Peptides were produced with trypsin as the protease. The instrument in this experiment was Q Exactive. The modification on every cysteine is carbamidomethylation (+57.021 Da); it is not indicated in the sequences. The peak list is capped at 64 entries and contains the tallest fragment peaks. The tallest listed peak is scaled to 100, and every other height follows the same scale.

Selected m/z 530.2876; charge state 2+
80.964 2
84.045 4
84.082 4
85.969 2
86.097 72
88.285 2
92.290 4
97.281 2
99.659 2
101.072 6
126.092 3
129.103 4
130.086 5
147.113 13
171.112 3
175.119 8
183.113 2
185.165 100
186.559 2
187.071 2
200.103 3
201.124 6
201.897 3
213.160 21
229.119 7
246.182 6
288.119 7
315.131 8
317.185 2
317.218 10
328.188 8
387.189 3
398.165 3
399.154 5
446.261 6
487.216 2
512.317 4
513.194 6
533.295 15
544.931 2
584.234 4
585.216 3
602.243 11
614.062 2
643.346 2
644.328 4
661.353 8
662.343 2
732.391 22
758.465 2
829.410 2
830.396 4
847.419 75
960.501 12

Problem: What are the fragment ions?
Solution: 84.045 E-H2O immonium, 84.082 K-NH3 immonium, 86.097 L/I immonium, 101.072 Q immonium, 129.103 y1-H2O, 130.086 y1-NH3, 147.113 y1, 171.112 int AV, 185.165 a2, 187.071 int DA, 200.103 int AQ, 201.124 int LD-CO, 213.160 b2, 229.119 int LD, 246.182 y2, 288.119 int SEA, 315.131 int DAQ, 317.218 y3, 328.188 b3, 387.189 int SEAV, 446.261 y4, 533.295 y5, 643.346 y6-H2O, 644.328 y6-NH3, 661.353 y6, 732.391 y7, 829.410 y8-H2O, 830.396 y8-NH3, 847.419 y8, 960.501 y9

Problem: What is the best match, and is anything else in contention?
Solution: VLDAQSEAVK
Assignment confidence: high, 99%
Runners-up: none in contention